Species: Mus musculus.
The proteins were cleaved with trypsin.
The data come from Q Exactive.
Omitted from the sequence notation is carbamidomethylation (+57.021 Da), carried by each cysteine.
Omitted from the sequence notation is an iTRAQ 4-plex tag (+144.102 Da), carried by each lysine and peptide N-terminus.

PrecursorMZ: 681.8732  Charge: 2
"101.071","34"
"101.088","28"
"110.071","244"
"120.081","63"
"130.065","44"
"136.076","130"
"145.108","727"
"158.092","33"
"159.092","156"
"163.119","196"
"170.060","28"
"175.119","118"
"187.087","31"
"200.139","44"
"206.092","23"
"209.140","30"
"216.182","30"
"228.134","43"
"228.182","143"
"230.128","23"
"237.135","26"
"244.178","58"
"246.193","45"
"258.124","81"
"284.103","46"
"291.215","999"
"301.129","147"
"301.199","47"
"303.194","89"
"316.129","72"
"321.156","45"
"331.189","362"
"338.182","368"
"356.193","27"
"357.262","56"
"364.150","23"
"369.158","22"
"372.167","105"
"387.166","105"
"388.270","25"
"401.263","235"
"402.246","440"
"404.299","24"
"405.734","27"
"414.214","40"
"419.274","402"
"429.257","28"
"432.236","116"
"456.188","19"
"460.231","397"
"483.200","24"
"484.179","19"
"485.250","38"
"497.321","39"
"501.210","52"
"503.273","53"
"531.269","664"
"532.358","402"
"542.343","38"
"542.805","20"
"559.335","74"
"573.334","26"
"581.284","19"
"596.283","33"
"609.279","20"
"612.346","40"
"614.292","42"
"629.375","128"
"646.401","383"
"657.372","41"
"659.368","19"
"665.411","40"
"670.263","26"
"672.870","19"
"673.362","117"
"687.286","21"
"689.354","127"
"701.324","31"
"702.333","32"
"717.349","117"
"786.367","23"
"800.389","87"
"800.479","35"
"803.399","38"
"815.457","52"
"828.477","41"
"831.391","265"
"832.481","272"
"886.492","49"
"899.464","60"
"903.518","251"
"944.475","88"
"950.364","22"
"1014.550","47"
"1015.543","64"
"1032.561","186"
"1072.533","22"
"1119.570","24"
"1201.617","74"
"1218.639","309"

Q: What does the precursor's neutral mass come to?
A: Computed: 1361.732 Da. Method: (m/z − 1.00728) × 2.

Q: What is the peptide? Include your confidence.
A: WEAWNLQK, 99%

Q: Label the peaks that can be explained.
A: 101.071 [Q immonium], 145.108 [tag ion], 159.092 [W immonium], 200.139 [int. NL-CO], 228.134 [int. NL], 230.128 [int. AW-CO], 258.124 [int. AW], 291.215 [y1], 301.129 [int. WN], 303.194 [a1], 331.189 [b1], 356.193 [int. NLQ], 369.158 [int. EAW-H2O], 372.167 [int. AWN], 387.166 [int. EAW], 401.263 [y2-H2O], 402.246 [y2-NH3], 414.214 [int. WNL], 419.274 [y2], 432.236 [a2], 460.231 [b2], 485.250 [int. AWNL], 501.210 [int. EAWN], 503.273 [a3], 531.269 [b3], 532.358 [y3], 629.375 [y4-NH3], 646.401 [y4], 672.870 [precursor-H2O^2], 673.362 [precursor-NH3^2], 689.354 [a4], 717.349 [b4], 803.399 [a5], 815.457 [y5-NH3], 831.391 [b5], 832.481 [y5], 886.492 [y6-NH3], 903.518 [y6], 944.475 [b6], 1014.550 [y7-H2O], 1015.543 [y7-NH3], 1032.561 [y7], 1072.533 [b7]

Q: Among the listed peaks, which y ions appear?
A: y1, y2, y3, y4, y5, y6 and y7.